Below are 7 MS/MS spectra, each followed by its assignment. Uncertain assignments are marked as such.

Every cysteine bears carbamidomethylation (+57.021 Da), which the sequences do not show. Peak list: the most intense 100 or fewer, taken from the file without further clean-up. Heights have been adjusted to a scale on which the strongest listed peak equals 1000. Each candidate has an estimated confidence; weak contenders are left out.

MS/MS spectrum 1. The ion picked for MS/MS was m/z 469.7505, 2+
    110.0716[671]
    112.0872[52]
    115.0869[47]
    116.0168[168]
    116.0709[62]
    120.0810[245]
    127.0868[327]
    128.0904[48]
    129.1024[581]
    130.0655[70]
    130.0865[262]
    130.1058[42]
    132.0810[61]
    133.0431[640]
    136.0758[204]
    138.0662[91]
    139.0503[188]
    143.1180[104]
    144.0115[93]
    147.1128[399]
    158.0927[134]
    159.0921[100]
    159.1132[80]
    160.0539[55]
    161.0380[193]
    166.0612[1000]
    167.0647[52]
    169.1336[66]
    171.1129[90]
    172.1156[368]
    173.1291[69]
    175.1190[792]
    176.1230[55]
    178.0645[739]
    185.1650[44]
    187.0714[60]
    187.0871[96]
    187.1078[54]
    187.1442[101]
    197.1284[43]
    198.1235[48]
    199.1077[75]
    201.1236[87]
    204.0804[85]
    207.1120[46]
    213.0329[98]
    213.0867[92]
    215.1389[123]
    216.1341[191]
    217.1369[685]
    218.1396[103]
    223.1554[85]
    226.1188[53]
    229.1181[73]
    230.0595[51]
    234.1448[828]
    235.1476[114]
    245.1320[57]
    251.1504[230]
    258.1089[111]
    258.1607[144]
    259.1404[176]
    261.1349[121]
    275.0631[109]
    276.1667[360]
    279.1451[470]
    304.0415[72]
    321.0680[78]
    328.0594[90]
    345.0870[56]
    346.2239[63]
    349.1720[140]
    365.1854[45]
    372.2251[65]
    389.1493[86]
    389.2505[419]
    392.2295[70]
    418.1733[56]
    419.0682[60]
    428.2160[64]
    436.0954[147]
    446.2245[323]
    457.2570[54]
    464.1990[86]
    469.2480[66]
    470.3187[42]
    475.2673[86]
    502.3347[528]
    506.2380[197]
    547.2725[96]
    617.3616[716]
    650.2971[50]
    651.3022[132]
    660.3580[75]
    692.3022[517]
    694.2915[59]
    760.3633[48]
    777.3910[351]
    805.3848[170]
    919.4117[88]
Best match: not identified

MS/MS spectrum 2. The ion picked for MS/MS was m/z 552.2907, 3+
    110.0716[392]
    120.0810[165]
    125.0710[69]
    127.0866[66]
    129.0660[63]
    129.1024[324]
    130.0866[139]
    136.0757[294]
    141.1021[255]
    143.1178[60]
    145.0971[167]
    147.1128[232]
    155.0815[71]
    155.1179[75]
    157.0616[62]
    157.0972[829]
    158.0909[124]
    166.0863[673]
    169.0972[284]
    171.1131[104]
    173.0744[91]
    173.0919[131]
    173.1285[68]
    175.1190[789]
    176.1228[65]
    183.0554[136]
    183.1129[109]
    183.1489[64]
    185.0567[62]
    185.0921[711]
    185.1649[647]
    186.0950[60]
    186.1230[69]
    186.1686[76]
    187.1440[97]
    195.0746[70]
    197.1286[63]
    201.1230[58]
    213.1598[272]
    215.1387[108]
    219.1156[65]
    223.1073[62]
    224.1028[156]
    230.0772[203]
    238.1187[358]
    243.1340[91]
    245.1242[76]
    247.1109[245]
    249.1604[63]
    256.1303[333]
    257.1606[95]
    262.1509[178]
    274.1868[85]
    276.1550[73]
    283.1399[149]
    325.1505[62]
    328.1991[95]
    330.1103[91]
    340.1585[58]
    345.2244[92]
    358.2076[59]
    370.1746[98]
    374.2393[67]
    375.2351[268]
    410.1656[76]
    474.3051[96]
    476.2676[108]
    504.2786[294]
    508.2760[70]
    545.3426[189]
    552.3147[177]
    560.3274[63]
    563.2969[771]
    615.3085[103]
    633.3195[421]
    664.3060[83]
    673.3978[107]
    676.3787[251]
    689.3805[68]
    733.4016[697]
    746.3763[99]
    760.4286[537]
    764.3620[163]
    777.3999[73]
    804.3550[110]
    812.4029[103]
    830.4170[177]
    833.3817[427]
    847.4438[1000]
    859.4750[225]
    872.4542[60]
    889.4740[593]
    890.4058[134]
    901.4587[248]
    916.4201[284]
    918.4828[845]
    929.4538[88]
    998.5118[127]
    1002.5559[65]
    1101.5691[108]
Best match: no reliable match

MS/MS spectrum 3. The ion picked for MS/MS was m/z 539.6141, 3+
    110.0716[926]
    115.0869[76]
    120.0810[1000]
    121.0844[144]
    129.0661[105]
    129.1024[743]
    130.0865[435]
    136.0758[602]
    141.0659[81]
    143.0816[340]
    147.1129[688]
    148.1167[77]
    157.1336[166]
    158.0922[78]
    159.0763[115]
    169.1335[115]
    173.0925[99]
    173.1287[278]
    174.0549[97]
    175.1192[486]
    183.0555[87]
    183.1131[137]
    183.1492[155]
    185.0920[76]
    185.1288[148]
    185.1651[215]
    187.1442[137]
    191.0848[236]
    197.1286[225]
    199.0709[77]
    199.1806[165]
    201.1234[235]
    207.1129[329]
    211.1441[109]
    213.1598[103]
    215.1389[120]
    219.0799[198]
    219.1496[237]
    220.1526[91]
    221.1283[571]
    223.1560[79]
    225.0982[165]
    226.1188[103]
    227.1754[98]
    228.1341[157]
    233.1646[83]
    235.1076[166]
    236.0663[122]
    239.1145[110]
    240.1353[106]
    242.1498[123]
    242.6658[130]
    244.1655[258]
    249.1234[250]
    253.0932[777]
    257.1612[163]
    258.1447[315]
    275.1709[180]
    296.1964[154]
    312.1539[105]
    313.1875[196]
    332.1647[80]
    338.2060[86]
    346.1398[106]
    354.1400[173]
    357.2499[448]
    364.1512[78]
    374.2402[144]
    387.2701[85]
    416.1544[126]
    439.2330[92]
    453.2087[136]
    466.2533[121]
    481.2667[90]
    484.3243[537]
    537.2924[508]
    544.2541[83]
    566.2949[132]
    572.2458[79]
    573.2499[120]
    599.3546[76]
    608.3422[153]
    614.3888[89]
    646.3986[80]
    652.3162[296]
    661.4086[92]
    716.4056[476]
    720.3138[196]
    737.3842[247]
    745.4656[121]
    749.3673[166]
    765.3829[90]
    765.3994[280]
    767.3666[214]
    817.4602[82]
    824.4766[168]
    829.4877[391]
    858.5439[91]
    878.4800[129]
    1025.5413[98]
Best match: VSEHINSIESFVQK
Certainty: 99%
Mods: none
Calculated monoisotopic mass: 1615.8206 Da
Share of listed intensity explained: 30%
Cleavages seen: 8 of 13
Matched peaks:
110.0716 H immonium
120.0810 F immonium
121.0844 F immonium M+1
129.1024 y1-H2O
130.0865 y1-NH3
147.1129 y1
148.1167 y1 M+1
257.1612 y2-H2O
258.1447 y2-NH3
275.1709 y2
346.1398 internal ESF-H2O
354.1400 internal SEH
364.1512 internal ESF
374.2402 y3
453.2087 b4
566.2949 b5
608.3422 y5
737.3842 y6
749.3673 b7-H2O
767.3666 b7

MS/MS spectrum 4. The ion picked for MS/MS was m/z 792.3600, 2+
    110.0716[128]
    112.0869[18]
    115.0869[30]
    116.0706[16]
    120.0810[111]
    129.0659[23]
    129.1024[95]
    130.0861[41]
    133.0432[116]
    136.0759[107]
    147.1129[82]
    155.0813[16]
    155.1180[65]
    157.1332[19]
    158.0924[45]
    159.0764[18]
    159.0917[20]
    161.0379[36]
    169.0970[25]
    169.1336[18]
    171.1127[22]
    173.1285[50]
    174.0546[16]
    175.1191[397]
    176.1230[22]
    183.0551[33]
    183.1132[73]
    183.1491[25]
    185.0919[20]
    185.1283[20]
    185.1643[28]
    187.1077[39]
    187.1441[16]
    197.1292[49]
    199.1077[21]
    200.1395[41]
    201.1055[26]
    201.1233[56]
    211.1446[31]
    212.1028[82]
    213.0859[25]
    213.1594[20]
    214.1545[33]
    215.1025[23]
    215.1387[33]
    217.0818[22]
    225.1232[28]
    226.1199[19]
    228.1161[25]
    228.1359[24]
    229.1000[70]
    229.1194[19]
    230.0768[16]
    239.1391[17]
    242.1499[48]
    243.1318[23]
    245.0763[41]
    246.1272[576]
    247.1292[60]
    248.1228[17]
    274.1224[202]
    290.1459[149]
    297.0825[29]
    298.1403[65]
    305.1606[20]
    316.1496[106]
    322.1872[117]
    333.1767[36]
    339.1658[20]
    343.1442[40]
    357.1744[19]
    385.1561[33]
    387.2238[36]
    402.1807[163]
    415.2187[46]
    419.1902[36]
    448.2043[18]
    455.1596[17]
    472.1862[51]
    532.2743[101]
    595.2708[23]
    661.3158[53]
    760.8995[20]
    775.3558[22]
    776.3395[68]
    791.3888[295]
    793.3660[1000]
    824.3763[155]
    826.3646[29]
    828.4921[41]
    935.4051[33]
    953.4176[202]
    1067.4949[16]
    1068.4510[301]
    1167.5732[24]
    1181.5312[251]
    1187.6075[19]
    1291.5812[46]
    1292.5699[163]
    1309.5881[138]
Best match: no reliable match

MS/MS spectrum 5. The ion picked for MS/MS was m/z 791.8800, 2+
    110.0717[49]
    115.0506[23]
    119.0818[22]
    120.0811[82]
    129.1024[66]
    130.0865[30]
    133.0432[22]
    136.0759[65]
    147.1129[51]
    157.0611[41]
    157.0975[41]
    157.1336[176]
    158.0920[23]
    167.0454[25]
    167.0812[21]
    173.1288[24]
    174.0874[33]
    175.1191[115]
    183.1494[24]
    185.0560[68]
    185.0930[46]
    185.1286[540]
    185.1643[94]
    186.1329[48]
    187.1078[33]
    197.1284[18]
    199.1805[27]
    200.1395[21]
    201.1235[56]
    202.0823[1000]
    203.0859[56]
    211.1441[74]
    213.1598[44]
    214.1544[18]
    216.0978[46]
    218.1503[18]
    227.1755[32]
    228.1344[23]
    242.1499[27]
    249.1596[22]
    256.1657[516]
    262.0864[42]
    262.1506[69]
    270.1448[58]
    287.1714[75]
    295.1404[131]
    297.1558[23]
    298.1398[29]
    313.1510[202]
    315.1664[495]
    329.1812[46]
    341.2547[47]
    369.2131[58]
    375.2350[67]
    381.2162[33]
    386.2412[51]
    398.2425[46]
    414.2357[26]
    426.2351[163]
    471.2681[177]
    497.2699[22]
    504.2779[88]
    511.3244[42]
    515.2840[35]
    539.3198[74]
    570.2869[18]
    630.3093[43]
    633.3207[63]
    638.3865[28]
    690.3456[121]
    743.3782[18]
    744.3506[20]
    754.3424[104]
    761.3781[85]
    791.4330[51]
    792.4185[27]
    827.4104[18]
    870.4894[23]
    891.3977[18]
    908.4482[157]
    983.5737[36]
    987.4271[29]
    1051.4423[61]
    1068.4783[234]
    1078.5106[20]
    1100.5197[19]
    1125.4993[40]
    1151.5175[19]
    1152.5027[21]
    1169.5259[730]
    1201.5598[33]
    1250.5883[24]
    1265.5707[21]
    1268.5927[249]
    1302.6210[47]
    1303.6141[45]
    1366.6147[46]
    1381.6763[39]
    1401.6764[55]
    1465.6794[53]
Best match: NSLTVSSQGDYHFK
Certainty: 25%
Runners-up: NSLTSVSQGDYHFK (confidence 10%)
Two adjacent residues could be the other way round.
Matched peaks (best match):
110.0717 H immonium
120.0811 F immonium
129.1024 y1-H2O
130.0865 y1-NH3
136.0759 Y immonium
147.1129 y1
174.0874 a2
185.0560 b2-NH3
202.0823 b2
203.0859 b2 M+1
287.1714 a3
297.1558 b3-H2O
298.1398 b3-NH3
315.1664 b3
497.2699 b5-H2O
515.2840 b5
1051.4423 y9-NH3
1068.4783 y9
1250.5883 y11-H2O
1268.5927 y11
1381.6763 y12

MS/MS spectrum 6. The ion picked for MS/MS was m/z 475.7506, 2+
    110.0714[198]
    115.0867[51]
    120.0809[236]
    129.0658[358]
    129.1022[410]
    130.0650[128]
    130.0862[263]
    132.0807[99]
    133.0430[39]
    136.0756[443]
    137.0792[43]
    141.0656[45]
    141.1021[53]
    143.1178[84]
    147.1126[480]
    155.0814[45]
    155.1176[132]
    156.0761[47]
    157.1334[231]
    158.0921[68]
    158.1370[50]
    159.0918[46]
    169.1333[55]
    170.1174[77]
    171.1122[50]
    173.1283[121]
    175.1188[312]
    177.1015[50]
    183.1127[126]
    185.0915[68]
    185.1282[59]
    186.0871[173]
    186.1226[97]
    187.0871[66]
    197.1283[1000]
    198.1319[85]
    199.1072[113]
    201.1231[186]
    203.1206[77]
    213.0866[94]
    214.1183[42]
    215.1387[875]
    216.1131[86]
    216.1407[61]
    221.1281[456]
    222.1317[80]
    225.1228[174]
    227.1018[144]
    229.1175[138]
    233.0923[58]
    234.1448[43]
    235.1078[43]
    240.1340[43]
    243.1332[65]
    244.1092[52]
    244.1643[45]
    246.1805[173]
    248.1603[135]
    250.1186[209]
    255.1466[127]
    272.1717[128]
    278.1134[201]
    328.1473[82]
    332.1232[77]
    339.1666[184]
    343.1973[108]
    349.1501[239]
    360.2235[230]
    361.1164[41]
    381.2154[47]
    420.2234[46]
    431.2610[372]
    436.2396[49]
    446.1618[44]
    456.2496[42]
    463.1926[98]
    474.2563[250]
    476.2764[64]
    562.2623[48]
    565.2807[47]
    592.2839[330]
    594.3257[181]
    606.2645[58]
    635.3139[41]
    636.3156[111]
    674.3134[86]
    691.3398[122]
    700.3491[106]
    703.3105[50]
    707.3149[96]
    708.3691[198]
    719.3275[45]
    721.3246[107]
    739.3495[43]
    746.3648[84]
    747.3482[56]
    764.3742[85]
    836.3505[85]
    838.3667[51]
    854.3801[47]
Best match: EINYANVK
Certainty: 98%
Mods: none
Calculated monoisotopic mass: 949.4869 Da
Share of listed intensity explained: 34%
Cleavages seen: 6 of 7
Matched peaks:
129.1022 y1-H2O
130.0862 y1-NH3
136.0756 Y immonium
137.0792 Y immonium M+1
147.1126 y1
215.1387 a2
216.1407 a2 M+1
225.1228 b2-H2O
243.1332 b2
246.1805 y2
339.1666 b3-H2O
343.1973 y3-NH3
349.1501 internal NYA
360.2235 y3
431.2610 y4
463.1926 internal NYAN
594.3257 y5
691.3398 y6-NH3
708.3691 y6

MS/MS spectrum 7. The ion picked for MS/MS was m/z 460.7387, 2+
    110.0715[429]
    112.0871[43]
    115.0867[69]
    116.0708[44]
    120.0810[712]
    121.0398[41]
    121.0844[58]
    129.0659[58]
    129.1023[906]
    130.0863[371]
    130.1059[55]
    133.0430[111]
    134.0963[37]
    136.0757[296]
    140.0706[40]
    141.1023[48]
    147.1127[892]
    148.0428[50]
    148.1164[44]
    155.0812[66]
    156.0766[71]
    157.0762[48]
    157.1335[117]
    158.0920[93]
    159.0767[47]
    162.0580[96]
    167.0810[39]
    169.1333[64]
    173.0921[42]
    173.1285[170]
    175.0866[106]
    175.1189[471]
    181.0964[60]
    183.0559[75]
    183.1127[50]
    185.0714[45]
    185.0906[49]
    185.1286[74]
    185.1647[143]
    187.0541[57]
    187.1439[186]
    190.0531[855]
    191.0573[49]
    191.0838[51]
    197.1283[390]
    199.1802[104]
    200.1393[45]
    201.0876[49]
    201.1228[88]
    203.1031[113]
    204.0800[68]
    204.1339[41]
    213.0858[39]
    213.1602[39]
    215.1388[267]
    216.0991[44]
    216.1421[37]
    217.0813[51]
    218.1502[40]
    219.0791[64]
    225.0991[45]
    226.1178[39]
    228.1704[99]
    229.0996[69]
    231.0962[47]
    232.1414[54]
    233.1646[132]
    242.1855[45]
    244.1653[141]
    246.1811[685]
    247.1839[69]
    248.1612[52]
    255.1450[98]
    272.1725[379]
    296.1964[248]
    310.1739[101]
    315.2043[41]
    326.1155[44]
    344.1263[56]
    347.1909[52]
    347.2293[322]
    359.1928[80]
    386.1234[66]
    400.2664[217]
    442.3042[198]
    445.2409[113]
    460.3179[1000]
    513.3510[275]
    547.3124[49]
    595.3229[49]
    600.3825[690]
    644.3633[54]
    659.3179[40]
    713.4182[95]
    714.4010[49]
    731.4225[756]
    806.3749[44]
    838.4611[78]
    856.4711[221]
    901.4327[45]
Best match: [Acetyl]-M[Oxidation]MSLKPR
Certainty: 98%
Mods: acetylation on the N-terminus and oxidation on M1
Calculated monoisotopic mass: 919.4619 Da
Share of listed intensity explained: 27%
Cleavages seen: 6 of 6
Matched peaks:
112.0871 R-NH3 immonium
158.0920 y1-NH3
162.0580 a1
175.1189 y1
190.0531 b1
191.0573 b1 M+1
255.1450 y2-NH3
272.1725 y2
344.1263 b3-CH4SO
400.2664 y3
513.3510 y4
600.3825 y5
713.4182 y6-H2O
714.4010 y6-NH3
731.4225 y6

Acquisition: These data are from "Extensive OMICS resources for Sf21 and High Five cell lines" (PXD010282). Organisms in this study: Spodoptera frugiperda and Trichoplusia ni. Peptides were generated by digestion with trypsin. Processing: isotope clusters collapsed and converted to charge 1; other peaks left as measured.